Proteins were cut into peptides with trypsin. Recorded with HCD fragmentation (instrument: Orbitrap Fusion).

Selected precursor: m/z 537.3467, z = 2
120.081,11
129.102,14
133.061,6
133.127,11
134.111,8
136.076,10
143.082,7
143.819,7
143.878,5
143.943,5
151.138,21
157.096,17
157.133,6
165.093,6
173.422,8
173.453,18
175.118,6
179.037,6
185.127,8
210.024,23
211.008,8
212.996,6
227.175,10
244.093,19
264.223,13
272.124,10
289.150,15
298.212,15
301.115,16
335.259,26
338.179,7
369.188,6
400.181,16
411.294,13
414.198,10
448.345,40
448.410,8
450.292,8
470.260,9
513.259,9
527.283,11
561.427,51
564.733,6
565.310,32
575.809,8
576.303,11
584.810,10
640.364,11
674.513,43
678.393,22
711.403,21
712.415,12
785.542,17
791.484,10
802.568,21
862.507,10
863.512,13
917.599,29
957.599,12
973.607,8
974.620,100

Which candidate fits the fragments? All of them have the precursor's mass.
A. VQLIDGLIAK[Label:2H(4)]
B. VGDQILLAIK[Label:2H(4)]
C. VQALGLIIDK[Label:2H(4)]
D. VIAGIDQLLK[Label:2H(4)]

Candidate B, VGDQILLAIK[Label:2H(4)].

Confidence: confident, 99%
Fragment ions:
129.102	a2+
133.127	y1-H2O+
134.111	y1-NH3+
151.138	y1+
157.096	b2+
157.133	int LA-CO
185.127	int LA
227.175	int IL
244.093	int DQ
264.223	y2+
272.124	b3+
298.212	int LLA
301.115	int GDQ
335.259	y3+
400.181	b4+
411.294	int ILLA
414.198	int GDQI
448.345	y4+
450.292	y8-H2O++
470.260	int DQIL
513.259	b5+
561.427	y5+
674.513	y6+
785.542	y7-NH3+
802.568	y7+
917.599	y8+
957.599	y9-NH3+
974.620	y9+